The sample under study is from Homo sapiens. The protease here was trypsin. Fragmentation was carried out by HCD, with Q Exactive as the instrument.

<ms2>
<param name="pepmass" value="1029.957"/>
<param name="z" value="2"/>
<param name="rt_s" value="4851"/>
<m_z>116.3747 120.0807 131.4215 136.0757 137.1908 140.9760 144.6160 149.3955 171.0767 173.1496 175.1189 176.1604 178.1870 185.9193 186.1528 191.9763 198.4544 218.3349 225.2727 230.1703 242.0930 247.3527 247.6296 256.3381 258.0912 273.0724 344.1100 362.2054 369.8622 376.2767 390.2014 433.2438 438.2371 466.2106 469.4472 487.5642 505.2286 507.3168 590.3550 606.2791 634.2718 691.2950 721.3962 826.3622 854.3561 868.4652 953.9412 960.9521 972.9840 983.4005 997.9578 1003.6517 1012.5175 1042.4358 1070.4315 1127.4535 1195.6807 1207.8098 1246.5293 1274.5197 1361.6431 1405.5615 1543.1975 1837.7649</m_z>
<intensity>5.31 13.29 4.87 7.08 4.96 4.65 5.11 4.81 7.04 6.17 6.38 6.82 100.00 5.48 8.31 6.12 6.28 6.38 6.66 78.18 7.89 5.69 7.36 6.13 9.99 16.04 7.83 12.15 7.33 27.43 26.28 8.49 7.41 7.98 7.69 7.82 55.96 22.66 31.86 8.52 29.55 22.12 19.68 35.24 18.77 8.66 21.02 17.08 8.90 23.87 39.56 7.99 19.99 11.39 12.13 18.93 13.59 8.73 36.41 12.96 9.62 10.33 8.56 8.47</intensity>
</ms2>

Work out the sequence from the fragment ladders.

The precursor, m/z 1029.957 with charge state 2+, has neutral mass 2057.899 Da.

Take a proton (1.007) as the start and read the b series from the N-terminus:
b1 390.2014: +389.1941 = C(+57.02) with the terminal +229.16
b2 505.2286: +115.0272 = D
b3 634.2718: +129.0432 = E
b4 691.2950: +57.0232 = G
b5 854.3561: +163.0611 = Y
b6 983.4005: +129.0444 = E
b7 1070.4315: +87.0310 = S
b8 1127.4535: +57.0220 = G
b9 1274.5197: +147.0662 = F
b10 1405.5615: +131.0418 = M
Step from the final b ion to the whole peptide (MH+ - H2O): 635.33 = an unresolved gap

Reading, N- to C-terminus: (+229.16)-C(+57.02)DEGYESGFM(635.33 Da) (unresolved stretches are given as masses).

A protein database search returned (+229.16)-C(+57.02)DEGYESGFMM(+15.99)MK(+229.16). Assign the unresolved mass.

Gap 635.33 -> M(+15.99)MK(+229.16) (635.334)
Peptide mass: 2057.897 Da (calculated).

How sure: 0.90
Other candidates: (+229.16)-C(+57.02)DEGYESGFM(+15.99)MMK(+229.16) [0.05]
Fragment assignments for the first candidate:
F immonium 120.0807
Y immonium 136.0757
intact tag 230.1703
a1 362.2054
y1 376.2767
b1 390.2014
b2 505.2286
y2 507.3168
y3-CH4SO 590.3550
a3 606.2791
b3 634.2718
b4 691.2950
y4-CH4SO 721.3962
y12-H2O++ 826.3622
b5 854.3561
y5-CH4SO 868.4652
b6 983.4005
prec-CH4SO++ 997.9578
y7-CH4SO 1012.5175
a7 1042.4358
b7 1070.4315
b8 1127.4535
a9 1246.5293
b9 1274.5197
y10-CH4SO 1361.6431
b10 1405.5615